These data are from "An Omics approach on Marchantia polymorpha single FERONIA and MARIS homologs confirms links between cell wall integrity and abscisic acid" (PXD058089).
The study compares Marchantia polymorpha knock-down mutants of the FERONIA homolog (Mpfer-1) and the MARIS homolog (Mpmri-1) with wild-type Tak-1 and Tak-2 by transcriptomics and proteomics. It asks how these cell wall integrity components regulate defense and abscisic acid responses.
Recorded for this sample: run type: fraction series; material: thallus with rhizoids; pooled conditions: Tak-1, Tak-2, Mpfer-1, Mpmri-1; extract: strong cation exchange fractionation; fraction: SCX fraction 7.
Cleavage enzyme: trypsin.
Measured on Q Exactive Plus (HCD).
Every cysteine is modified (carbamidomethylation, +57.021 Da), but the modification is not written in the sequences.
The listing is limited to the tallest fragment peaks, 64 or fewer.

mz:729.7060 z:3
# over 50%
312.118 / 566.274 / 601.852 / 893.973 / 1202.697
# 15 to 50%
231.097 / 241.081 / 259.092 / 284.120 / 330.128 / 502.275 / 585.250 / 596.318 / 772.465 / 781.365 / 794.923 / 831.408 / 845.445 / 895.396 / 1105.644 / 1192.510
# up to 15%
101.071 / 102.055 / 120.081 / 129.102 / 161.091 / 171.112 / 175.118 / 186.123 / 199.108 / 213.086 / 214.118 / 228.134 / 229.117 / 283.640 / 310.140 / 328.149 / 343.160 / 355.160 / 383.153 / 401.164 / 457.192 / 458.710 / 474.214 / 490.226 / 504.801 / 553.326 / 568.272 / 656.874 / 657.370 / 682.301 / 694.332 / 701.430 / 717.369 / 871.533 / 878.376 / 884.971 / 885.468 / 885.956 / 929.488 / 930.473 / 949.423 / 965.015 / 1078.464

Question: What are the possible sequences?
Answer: EEAAPTEEQPPHVAAGALLTR
Estimated confidence: 99%

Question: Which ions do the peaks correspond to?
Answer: Q immonium (101.07); a_1 (102.06); internal-VA (171.11); y_1 (175.12); y_3-18^2+ (186.12); internal-PT (199.11); a_2 (231.10); b_2-18 (241.08); b_2 (259.09); internal-PTE-18 (310.14); b_3-18 (312.12); internal-PTE (328.15); b_3 (330.13); internal-EQP (355.16); b_4-18 (383.15); b_4 (401.16); internal-PTEE (457.19); internal-PPHVA (502.28); y_10^2+ (504.80); y_11^2+ (553.33); internal-PTEEQ (585.25); y_12^2+ (601.85); y_13-18^2+ (656.87); y_13-17^2+ (657.37); internal-PTEEQP (682.30); y_7 (701.43); y_8 (772.47); y_15^2+ (794.92); y_16^2+ (845.45); y_9 (871.53); y_17-18^2+ (884.97); y_17-17^2+ (885.47); y_17^2+ (893.97); y_18^2+ (929.49); y_19^2+ (965.02); y_11 (1105.64); y_12 (1202.70)

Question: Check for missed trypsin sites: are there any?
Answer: Zero.